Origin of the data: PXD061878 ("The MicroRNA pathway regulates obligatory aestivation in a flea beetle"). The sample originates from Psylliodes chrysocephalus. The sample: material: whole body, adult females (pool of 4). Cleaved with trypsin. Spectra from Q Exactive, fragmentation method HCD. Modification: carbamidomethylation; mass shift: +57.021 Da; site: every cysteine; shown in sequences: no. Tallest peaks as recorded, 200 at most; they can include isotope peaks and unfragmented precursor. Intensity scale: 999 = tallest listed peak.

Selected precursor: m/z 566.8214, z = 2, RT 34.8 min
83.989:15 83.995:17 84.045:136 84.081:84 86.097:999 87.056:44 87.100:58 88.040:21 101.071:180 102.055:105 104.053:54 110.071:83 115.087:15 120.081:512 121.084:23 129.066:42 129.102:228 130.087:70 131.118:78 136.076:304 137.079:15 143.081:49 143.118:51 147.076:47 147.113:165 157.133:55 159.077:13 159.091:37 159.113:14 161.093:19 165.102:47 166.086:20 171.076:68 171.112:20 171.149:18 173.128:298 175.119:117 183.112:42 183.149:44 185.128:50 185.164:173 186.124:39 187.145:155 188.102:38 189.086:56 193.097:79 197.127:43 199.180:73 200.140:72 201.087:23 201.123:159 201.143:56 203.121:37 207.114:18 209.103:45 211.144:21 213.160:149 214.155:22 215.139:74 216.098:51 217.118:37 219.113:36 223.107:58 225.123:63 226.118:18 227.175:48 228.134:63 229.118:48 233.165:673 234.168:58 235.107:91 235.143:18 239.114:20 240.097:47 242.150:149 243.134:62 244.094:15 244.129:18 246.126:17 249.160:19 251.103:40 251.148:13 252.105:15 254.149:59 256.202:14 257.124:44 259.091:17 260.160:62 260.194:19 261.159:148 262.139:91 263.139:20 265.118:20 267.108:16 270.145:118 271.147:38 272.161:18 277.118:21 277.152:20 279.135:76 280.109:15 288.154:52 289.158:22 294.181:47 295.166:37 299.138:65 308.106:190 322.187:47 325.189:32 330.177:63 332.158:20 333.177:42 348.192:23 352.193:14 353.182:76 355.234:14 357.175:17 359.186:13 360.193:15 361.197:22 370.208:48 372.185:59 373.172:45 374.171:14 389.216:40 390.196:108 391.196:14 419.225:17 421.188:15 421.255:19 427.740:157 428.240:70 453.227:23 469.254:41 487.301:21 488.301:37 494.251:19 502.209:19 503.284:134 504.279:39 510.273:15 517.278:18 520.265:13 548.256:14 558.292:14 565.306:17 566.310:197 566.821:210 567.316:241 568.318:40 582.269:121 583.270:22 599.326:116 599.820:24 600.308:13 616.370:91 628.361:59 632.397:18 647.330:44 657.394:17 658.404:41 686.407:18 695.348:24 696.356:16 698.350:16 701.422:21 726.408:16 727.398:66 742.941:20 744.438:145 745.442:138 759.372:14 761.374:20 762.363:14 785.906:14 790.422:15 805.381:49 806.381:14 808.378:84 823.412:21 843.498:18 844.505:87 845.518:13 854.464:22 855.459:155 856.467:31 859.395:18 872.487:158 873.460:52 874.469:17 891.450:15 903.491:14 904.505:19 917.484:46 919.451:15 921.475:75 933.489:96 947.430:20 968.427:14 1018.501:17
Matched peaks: 86.097 immonium L/I | 233.165 a2 | 120.081 immonium F | 129.102 y1-H2O | 566.821 prec 2+ | 101.071 immonium Q | 147.113 y1 | 872.487 y7 | 427.740 y7-H2O 2+ | 855.459 y7-NH3 | 261.159 b2 | 744.438 y6 | 745.442 y6 isotope | 84.045 immonium Q-NH3 | 503.284 y4 | 390.196 y3 | 616.370 y5 | 262.139 y2 | 84.081 immonium K-NH3 | 428.240 y7-H2O 2+ isotope | 130.087 y1-NH3 | 727.398 y6-NH3 | 372.185 b3-NH3 | 234.168 a2 isotope | 87.100 immonium L/I isotope | 370.208 internal-IQQ | 373.172 y3-NH3 | 389.216 b3 | 856.467 y7-NH3 isotope | 121.084 immonium F isotope | 854.464 b7-NH3 | 88.040 immonium D | 263.139 y2 isotope | 517.278 b4 | 244.129 y2-H2O | 357.175 internal-IQD | 726.408 b6-NH3 | 355.234 internal-QII | 391.196 y3 isotope
Sequence: FIQQIIQDK
Confidence in the match: 99%
Monoisotopic mass: 1131.6288 Da | Intensity explained: 41% | Bond coverage: 7 of 8 | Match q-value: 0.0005 | From protein: Large ribosomal subunit protein uL3m (PSYICH_LOCUS9645, A0A9P0D3H6) | Protein positions: 70-78 | Order not fixed by the main ion series: F1-I2